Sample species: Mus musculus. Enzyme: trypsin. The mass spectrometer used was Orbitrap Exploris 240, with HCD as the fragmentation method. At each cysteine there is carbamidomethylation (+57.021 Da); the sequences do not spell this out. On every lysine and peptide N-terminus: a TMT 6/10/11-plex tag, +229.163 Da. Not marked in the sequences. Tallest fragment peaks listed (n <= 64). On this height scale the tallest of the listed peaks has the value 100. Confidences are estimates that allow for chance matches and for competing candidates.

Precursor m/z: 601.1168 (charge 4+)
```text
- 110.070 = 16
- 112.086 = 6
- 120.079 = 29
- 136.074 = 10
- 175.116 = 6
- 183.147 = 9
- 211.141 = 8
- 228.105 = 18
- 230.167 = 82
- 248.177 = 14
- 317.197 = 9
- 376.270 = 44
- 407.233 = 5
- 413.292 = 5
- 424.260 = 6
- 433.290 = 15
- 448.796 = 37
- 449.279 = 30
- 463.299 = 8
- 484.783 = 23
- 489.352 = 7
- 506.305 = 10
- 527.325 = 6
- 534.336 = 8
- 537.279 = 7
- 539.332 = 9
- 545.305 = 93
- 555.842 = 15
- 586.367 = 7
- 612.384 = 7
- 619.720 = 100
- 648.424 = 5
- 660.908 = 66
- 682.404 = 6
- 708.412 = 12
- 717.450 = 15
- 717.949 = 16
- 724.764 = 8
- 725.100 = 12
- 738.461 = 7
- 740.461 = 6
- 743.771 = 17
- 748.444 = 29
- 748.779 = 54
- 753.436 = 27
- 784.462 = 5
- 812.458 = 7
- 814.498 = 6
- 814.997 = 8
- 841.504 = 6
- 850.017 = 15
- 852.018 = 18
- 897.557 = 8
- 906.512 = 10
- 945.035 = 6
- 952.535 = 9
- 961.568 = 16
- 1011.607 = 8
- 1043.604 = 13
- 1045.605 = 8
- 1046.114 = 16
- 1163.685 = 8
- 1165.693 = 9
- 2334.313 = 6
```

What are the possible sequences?
SIDGPIRLPIVDKYK
Match confidence: 99%

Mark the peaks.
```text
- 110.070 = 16 [unknown]
- 112.086 = 6 [Imm-R-NH3]
- 120.079 = 29 [unknown]
- 136.074 = 10 [Imm-Y]
- 175.116 = 6 [unknown]
- 183.147 = 9 [internal PI-CO]
- 211.141 = 8 [internal PI]
- 228.105 = 18 [unknown]
- 230.167 = 82 [tag ion]
- 248.177 = 14 [unknown]
- 317.197 = 9 [b(1)]
- 376.270 = 44 [y(1)]
- 407.233 = 5 [unknown]
- 413.292 = 5 [unknown]
- 424.260 = 6 [internal GPIR]
- 433.290 = 15 [unknown]
- 448.796 = 37 [y(3)^2]
- 449.279 = 30 [unknown]
- 463.299 = 8 [unknown]
- 484.783 = 23 [b(7)^2]
- 489.352 = 7 [unknown]
- 506.305 = 10 [y(4)^2]
- 527.325 = 6 [unknown]
- 534.336 = 8 [unknown]
- 537.279 = 7 [unknown]
- 539.332 = 9 [y(2)]
- 545.305 = 93 [b(3)]
- 555.842 = 15 [y(5)^2]
- 586.367 = 7 [unknown]
- 612.384 = 7 [y(6)^2]
- 619.720 = 100 [y(12)^3]
- 648.424 = 5 [unknown]
- 660.908 = 66 [y(7)^2]
- 682.404 = 6 [unknown]
- 708.412 = 12 [unknown]
- 717.450 = 15 [y(8)^2]
- 717.949 = 16 [y(8)^2 M+1]
- 724.764 = 8 [unknown]
- 725.100 = 12 [unknown]
- 738.461 = 7 [unknown]
- 740.461 = 6 [unknown]
- 743.771 = 17 [unknown]
- 748.444 = 29 [unknown]
- 748.779 = 54 [unknown]
- 753.436 = 27 [b(12)^2]
- 784.462 = 5 [a(6)]
- 812.458 = 7 [b(6)]
- 814.498 = 6 [unknown]
- 814.997 = 8 [unknown]
- 841.504 = 6 [unknown]
- 850.017 = 15 [unknown]
- 852.018 = 18 [unknown]
- 897.557 = 8 [unknown]
- 906.512 = 10 [unknown]
- 945.035 = 6 [unknown]
- 952.535 = 9 [unknown]
- 961.568 = 16 [unknown]
- 1011.607 = 8 [y(4)]
- 1043.604 = 13 [unknown]
- 1045.605 = 8 [unknown]
- 1046.114 = 16 [unknown]
- 1163.685 = 8 [unknown]
- 1165.693 = 9 [unknown]
- 2334.313 = 6 [unknown]
```